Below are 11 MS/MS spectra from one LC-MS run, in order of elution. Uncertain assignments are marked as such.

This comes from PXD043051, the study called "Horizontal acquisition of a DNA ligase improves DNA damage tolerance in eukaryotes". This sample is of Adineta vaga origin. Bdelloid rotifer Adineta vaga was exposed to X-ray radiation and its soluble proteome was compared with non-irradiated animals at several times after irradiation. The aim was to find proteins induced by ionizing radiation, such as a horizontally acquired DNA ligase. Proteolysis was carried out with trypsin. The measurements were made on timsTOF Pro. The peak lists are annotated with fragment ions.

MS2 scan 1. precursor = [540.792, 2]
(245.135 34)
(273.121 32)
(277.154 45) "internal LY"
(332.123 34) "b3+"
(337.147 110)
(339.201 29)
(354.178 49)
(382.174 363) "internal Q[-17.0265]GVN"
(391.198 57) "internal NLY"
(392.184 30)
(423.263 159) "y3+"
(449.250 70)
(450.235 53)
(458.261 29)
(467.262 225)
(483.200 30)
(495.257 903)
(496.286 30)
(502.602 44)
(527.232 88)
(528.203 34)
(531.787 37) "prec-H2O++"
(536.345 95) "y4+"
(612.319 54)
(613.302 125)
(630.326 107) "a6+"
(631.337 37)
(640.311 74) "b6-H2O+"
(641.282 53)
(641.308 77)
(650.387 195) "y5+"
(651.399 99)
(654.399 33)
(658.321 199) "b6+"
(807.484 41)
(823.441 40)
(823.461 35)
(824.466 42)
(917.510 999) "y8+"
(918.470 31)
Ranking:
1. YQ[-17.0265]GVNLYIK [about even]
Precursor neutral mass: 1079.569 Da

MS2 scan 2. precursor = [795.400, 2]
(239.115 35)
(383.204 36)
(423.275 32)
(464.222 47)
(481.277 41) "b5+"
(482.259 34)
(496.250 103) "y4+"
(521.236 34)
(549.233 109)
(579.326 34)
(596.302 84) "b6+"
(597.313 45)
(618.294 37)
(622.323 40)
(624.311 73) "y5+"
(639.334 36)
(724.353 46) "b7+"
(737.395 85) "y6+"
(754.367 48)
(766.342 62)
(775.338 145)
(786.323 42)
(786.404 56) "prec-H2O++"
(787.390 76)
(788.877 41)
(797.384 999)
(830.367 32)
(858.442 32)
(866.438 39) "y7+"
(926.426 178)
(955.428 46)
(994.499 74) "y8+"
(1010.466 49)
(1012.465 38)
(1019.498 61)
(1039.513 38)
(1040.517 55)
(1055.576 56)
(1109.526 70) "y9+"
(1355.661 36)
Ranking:
1. QIAS[-18.0106]VDQELQAYSR [less likely]
2. QIASVD[-18.0106]QELQAYSR [less likely]
The doubt is over which residue is modified.
Precursor neutral mass: 1588.785 Da

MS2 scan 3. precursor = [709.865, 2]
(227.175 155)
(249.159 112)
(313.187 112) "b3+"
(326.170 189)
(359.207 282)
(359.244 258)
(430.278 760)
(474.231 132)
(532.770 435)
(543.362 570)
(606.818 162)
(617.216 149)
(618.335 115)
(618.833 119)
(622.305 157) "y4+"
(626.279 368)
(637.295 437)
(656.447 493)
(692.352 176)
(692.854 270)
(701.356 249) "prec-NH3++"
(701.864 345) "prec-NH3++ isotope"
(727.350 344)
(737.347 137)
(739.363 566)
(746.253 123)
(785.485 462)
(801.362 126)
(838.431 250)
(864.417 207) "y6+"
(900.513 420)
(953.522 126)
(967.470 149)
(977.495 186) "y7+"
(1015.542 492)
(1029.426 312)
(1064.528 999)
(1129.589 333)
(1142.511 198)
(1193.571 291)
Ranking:
1. VVNQ[+0.9840]LQNWNFR [about even]
2. VVN[+0.9840]QLQNWNFR [less likely]
3. VVNQLQNWNFR as its M+1 isotope [less likely]
Deamidation and a 13C precursor both add about 1 Da.
Precursor neutral mass: 1417.715 Da

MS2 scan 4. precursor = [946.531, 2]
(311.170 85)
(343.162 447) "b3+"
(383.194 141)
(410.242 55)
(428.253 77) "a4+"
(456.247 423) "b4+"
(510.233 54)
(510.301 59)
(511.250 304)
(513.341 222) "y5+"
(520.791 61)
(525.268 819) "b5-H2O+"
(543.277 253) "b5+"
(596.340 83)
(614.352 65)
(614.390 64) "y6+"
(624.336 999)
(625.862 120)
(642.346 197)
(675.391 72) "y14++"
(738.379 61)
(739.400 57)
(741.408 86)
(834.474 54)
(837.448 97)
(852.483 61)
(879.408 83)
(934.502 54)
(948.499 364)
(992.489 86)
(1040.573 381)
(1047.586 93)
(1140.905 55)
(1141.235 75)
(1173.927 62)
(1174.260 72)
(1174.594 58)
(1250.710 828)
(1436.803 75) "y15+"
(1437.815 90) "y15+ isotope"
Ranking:
1. DVQISIPLP[+15.9949]GGGQTPVIGK [less likely]
Precursor neutral mass: 1891.047 Da

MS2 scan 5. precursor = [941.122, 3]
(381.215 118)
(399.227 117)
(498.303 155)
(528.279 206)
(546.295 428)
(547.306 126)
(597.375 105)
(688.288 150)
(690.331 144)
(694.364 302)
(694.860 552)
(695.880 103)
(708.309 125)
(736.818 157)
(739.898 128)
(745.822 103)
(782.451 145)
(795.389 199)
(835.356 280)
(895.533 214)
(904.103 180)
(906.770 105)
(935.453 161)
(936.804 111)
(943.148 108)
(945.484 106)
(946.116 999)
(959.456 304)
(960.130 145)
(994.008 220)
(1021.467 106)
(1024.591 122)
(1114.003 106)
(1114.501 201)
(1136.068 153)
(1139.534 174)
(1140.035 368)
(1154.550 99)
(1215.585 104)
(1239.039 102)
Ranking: no reliable match
Precursor neutral mass: 2820.344 Da

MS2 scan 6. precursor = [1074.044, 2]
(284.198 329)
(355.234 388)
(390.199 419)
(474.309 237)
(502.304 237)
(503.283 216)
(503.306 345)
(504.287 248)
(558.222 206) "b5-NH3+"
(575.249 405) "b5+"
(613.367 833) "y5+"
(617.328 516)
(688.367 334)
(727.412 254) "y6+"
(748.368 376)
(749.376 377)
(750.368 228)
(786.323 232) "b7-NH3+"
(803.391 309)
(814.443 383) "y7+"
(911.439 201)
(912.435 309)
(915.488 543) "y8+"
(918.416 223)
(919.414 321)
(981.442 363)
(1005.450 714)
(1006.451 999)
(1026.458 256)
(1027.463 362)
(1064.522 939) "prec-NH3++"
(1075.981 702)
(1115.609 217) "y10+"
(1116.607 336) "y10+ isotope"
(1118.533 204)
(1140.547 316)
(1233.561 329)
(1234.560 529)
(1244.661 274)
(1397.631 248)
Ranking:
1. QLMDSPMVQSITSNPDLLR as its M+2 isotope [more likely than not]
2. QLMDSPMVQ[+0.9840]SITSNPDLLR as its M+1 isotope [less likely]
Deamidation and a 13C precursor both add about 1 Da.
Precursor neutral mass: 2146.073 Da (M+2 peak)

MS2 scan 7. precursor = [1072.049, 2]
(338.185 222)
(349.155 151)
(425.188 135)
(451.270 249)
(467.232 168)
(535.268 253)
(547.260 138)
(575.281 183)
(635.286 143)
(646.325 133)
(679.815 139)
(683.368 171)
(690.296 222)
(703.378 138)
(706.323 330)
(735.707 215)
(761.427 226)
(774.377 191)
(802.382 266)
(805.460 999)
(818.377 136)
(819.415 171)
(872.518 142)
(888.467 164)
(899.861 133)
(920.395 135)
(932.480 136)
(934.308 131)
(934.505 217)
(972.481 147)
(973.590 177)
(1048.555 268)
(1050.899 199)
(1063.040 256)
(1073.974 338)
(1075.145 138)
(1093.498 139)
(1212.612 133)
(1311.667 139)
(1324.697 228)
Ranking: none found
Precursor neutral mass: 2142.083 Da

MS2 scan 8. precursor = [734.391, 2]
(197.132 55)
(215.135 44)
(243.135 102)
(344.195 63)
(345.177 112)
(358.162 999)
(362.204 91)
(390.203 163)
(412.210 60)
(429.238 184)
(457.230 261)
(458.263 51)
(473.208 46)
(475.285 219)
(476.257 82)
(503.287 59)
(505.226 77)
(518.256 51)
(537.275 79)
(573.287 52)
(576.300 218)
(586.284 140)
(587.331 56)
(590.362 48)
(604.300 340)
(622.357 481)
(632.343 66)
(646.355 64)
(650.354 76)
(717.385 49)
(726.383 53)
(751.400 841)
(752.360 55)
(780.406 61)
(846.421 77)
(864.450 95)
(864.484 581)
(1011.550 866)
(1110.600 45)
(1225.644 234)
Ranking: no confident match
Precursor neutral mass: 1466.767 Da

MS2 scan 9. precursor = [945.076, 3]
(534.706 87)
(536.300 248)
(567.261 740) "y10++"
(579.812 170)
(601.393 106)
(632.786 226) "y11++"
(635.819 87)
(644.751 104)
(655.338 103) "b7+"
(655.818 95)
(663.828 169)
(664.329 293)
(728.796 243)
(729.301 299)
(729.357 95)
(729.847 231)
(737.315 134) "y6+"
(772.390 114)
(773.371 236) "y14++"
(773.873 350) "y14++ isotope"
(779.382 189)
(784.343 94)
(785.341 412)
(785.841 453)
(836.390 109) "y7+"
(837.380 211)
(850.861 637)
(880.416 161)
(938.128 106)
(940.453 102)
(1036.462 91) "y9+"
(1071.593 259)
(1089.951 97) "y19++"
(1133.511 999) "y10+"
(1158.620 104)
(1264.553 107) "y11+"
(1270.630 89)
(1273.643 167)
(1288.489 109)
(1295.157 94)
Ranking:
1. LAGDANLEFTAM[+15.9949]PALMPAEVQMDSEK with a calcium ion in place of two protons (+37.947 Da); the site is not settled [about even]
Precursor neutral mass: 2832.206 Da

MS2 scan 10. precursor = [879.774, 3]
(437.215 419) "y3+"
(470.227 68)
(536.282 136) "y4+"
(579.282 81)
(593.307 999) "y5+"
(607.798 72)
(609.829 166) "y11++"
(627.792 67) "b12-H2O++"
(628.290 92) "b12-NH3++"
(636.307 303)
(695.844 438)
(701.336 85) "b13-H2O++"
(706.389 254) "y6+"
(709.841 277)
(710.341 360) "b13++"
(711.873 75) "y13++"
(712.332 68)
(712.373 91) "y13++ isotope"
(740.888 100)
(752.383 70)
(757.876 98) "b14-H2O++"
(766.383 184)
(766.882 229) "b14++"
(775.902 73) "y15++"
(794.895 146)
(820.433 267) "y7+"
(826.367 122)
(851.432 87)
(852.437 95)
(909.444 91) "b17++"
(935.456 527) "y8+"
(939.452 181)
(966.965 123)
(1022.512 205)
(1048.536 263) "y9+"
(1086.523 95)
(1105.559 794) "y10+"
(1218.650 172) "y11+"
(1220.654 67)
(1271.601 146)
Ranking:
1. KDP[+15.9949]NNQNLFAGGFLGLDNIGVFDR [less likely]
Precursor neutral mass: 2636.300 Da

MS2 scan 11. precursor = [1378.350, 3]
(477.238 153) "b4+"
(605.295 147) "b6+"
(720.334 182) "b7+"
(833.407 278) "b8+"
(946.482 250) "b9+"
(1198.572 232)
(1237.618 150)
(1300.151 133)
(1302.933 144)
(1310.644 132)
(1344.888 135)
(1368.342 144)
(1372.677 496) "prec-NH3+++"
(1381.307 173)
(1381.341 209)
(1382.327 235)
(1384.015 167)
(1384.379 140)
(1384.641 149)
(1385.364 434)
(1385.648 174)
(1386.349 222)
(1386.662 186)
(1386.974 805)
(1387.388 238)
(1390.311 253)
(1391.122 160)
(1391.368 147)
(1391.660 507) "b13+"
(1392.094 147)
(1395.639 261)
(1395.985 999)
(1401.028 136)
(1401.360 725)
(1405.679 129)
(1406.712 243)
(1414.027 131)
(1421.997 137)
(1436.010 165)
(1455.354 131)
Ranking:
1. YLEAGADIIETNTFNAQFISQAD[+14.0157]YALEHLSYELNVR [less likely]
2. YLEAGADIIE[+14.0157]TNTFNAQFISQADYALEHLSYELNVR [less likely]
3. YLEAGADIIETNTFNAQFISQADYALE[+14.0157]HLSYELNVR [less likely]
4. YLEAGADIIETNTFNAQFISQADYALEHLSYE[+14.0157]LNVR [less likely]
The doubt is over which residue is modified.
Precursor neutral mass: 4132.028 Da